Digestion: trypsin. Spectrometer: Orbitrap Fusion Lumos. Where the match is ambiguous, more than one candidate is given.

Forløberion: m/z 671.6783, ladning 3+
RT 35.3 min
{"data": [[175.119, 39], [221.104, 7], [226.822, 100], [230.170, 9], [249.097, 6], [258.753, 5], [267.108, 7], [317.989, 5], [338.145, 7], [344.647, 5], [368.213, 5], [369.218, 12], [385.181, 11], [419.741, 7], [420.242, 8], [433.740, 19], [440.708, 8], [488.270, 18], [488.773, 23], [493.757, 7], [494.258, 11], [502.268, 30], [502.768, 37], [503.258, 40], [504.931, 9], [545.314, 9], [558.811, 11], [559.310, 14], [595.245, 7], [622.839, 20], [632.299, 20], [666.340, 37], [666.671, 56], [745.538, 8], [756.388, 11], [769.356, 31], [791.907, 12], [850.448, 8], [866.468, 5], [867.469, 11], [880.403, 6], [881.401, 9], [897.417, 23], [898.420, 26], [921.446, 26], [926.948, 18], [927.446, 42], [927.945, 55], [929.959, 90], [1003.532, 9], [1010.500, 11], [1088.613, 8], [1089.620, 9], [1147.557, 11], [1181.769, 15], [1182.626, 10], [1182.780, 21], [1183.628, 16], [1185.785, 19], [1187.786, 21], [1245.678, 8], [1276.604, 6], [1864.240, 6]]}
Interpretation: [TMTpro]-RFEEHLQHEAQER
Conf.: confident
Chemical formula: C80[13C]7H134N26[15N]2O27
Calculated mass: 2012.0149 Da
Precursor error: -0.9 ppm
Bond coverage: 8 of 12
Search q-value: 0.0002
Measured neutral mass: 2012.013 Da
Explained peaks:
503.258	y4
175.119	y1
502.768	b5^2 M+1
769.356	y6
502.268	b5^2
897.417	y7
632.299	y5
622.839	b7^2
433.740	b4^2
559.310	b6^2 M+1
369.218	b3^2
385.181	y6^2
558.811	b6^2
1147.557	y9
1010.500	y8
1003.532	b5
338.145	int(HEA)
493.757	b5-NH3^2
1276.604	y10
866.468	b4